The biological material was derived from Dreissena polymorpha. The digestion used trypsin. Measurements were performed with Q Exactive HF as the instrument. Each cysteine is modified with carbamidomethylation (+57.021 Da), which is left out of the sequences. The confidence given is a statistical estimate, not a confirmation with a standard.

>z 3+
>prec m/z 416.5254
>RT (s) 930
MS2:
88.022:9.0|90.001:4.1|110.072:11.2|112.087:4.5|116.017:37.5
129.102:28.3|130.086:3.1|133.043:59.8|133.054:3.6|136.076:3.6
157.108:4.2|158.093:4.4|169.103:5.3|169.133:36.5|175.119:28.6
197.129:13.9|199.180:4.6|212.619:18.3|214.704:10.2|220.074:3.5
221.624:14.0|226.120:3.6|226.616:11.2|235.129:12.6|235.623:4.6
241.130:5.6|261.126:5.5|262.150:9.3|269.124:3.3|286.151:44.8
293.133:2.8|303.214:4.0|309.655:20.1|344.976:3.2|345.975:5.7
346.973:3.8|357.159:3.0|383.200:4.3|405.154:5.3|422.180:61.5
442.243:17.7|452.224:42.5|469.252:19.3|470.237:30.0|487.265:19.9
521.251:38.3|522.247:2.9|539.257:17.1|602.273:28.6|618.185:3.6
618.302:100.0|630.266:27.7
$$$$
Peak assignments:
y1 +R: 175.119
y2 +S: 262.150
y3 +C: 422.180
y4 +V: 521.251
y4++: 261.126
y5 +P: 618.302
y5++: 309.655
b2 +RE: 286.151
b3 +P: 383.200
b4 +S: 470.237
b4++: 235.623
b5 +C: 630.266
y1-H2O: 157.108
y1-NH3: 158.093
y3-NH3: 405.154
b2-NH3: 269.124
b4-H2O: 452.224
b4-H2O++: 226.616
a4: 442.243
a5: 602.273
PV-CO internal: 169.133
PV internal: 197.129
CPV internal: 357.159
immonium R-NH3: 112.087
immonium C(cam): 133.043
Candidate: REPSCPVCSR [confident]
Formula: C48H82N18O17S2; Monoisotopic mass: 1246.5547 Da; Mass error: -0.2 ppm; Matched intensity: 70%; Cleavages seen: 8 of 9; Measured neutral mass: 1246.554 Da; Peptide ends: one end was not made by the enzyme; Order taken from the database: R1-E2